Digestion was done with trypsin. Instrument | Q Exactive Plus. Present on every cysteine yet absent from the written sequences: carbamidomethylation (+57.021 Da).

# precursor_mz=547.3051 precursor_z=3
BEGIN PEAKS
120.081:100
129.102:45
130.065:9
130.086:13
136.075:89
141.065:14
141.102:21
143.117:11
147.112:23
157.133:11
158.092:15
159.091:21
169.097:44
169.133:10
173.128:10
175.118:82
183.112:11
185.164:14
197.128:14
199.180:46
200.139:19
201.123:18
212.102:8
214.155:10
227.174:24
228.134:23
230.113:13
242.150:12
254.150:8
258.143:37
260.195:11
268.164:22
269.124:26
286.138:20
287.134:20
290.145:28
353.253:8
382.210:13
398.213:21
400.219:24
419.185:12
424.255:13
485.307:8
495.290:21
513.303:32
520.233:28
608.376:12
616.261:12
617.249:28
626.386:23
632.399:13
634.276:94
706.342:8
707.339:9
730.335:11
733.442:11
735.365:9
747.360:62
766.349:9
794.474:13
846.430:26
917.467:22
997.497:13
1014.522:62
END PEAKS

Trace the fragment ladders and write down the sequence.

Charge 3+ and m/z 547.3051 put the neutral mass of the precursor at 1638.893 Da.

y series | from C-terminus | start H2O + H+ (19.018):
y1 175.118: +156.100 = R
y2 290.145: +115.027 = D
y3 419.185: +129.040 = E
y4 520.233: +101.048 = T
y5 634.276: +114.043 = N
y6 747.360: +113.084 = L/I
y7 846.430: +99.070 = V
y8 917.467: +71.037 = A
y9 1014.522: +97.055 = P
Last y ion to whole peptide (MH+): 625.38 = a stretch that the mass alone does not identify

The b ions, taken from the N-terminus, build up from a proton (1.007):
b2 227.174: +226.167 = perhaps L/I + L/I
b? 513.303: +286.129 = a stretch that the mass alone does not identify
b? 626.386: +113.083 = L/I
b? 794.474: +168.088 = perhaps A + P (order unknown)

Reading, N- to C-terminus: (226.167 Da)(286.129 Da)LPAVLNTEDR (unresolved stretches are given as masses). Read L as L or I.

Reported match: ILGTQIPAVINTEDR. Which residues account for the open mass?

226.167 = IL (calculated 226.168)
286.129 = GTQ (calculated 286.128)
Its calculated mass is 1638.894 Da, and the precursor gives 1638.893.

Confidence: 99%
Peak labels: 634.28 y5, 175.12 y1, 747.36 y6, 1014.52 y9, 199.18 a2, 169.10 PA internal, 513.30 b5, 617.25 y5-NH3, 290.15 y2, 520.23 y4, 846.43 y7, 269.12 GTQ-H2O internal, 227.17 b2, 400.22 LGTQ internal, 228.13 IN internal, 626.39 b6, 917.47 y8, 268.16 PAV internal, 141.10 PA-CO internal, 495.29 b5-H2O, 287.13 GTQ internal, 200.14 IN-CO internal, 158.09 y1-NH3, 997.50 y9-NH3, 230.11 TQ internal, 794.47 b8, 242.15 QI internal, 616.26 y5-H2O, 608.38 b6-H2O, 419.19 y3, 730.34 y6-NH3, 214.16 QI-CO internal, 212.10 TQ-H2O internal, 485.31 a5